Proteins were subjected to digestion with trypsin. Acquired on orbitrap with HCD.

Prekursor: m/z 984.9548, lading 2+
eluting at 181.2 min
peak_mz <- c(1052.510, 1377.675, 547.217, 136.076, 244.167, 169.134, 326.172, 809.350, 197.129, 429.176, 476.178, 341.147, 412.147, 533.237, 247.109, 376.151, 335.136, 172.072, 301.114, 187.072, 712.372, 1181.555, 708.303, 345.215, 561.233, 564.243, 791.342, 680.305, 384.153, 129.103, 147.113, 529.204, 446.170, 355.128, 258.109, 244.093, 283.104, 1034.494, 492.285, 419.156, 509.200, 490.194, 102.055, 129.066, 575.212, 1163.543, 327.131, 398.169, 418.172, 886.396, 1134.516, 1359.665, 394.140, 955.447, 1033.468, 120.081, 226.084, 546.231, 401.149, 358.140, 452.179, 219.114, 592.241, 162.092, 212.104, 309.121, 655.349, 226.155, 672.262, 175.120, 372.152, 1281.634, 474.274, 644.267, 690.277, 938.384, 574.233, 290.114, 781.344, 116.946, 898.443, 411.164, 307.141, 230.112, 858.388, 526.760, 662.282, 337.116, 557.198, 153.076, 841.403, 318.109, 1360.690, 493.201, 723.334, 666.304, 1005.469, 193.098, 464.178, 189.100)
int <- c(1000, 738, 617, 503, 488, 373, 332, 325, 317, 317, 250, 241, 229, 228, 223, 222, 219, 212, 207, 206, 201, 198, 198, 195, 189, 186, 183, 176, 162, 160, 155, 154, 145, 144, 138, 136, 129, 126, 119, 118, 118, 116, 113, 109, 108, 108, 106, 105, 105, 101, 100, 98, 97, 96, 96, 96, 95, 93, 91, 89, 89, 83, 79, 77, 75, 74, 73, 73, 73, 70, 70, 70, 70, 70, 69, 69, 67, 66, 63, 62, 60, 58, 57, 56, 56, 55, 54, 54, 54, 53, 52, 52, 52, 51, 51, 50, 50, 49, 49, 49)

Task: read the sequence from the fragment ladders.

The precursor at m/z 984.9548, charge 2+, has a neutral mass of 1967.895 Da.

The y series goes from the C-terminus, and its starting value is water plus a proton (19.018):
y1 147.113: +128.095 = K
y2 244.167: +97.054 = P
y3 345.215: +101.048 = T
y4 492.285: +147.070 = F
y5 655.349: +163.064 = Y
y6 712.372: +57.023 = G
y7 841.403: +129.031 = E
y8 898.443: +57.040 = G
y9 955.447: +57.004 = G
y10 1052.510: +97.063 = P
y11 1181.555: +129.045 = E
y13 1377.675: +196.120 = a gap that may be P + V (this step gives no order)
From the final y ion to the full peptide (MH+): 591.23 = an unassigned stretch

Here is the b series, read from the N-terminus and starting from a proton (1.007):
b? 129.066: +128.059 = a gap that may be Q, or A + G (this step gives no order)
b? 258.109: +129.043 = E
b? 372.152: +114.043 = N
b? 429.176: +57.024 = G
b? 592.241: +163.065 = Y

Together the steps give [128.059 Da]ENGY[196.120 Da]EPGGEGYFTPK, with each open stretch written as its mass.

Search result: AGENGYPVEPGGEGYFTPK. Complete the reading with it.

The gap of 128.059 is AG, calculated 128.059.
The gap of 196.120 is PV, calculated 196.121.
The peptide's calculated mass is 1967.890 Da.

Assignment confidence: 0.99
Fragment annotation: y10 1052.510, y13 1377.675, imm. Y 136.076, y2 244.167, internal-PVE 326.172, b5 429.176, internal-EPGG 341.147, b5-NH3 412.147, internal-NGY 335.136, internal-GEN 301.114, y6 712.372, y11 1181.555, y3 345.215, internal-PGGEGY 561.233, a6 564.243, y1-H2O 129.103, y1 147.113, b4-NH3 355.128, b3 258.109, internal-GGE 244.093, internal-GEN-H2O 283.104, y10-H2O 1034.494, y4 492.285, imm. E 102.055, b2 129.066, b6-NH3 575.212, y11-H2O 1163.543, internal-PGGEG 398.169, y13-H2O 1359.665, y9 955.447, imm. F 120.081, internal-GGE-H2O 226.084, internal-GENG 358.140, b6 592.241, internal-PGG 212.104, y5 655.349, y2-H2O 226.155, b7-NH3 672.262, b4 372.152, y4-H2O 474.274, b6-H2O 574.233, y8 898.443, b5-H2O 411.164, a3 230.112, y10^2+ 526.760, y7 841.403, internal-ENGY 464.178